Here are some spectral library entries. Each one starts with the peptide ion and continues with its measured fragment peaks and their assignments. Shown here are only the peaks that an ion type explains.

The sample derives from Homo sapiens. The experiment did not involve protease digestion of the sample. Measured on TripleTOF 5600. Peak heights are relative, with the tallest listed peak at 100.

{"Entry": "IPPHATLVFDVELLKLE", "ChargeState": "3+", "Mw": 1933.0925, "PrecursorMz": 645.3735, "moz": [229.115,235.119,261.142,263.102,356.219,389.236,457.232,502.322,520.292,546.298,617.341,702.433,726.456,730.407,744.448,829.492,958.551,976.553,1091.586,1319.677,1545.886], "y": [23,31,31,23,38,57,25,100,25,42,43,26,25,27,80,100,47,28,96,61,24], "annotation": ["int. VE","int. PH","y2+","int. FD","int. ELL","y3+","int. DVEL","y4+","int. PHATL","b10++","b6+","a7+","y6-H2O+","b7+","y6+","b8+","y8+","b9+","b10+","b12+","b14+"]}
Estimated confidence: 99%

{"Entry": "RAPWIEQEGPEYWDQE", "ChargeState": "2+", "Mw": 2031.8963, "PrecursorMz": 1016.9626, "moz": [258.109,276.123,284.132,479.205,624.376,753.405,881.477,993.474,1010.520,1067.528,1265.649,1293.638,1428.727,1456.717], "y": [29,25,29,23,27,41,38,18,62,27,56,100,29,39], "annotation": ["y2-H2O+","y2+","int. EGP","int. EYW","b5+","b6+","b7+","b8-NH3+","b8+","b9+","a11+","b11+","a12+","b12+"]}
Estimated confidence: 99%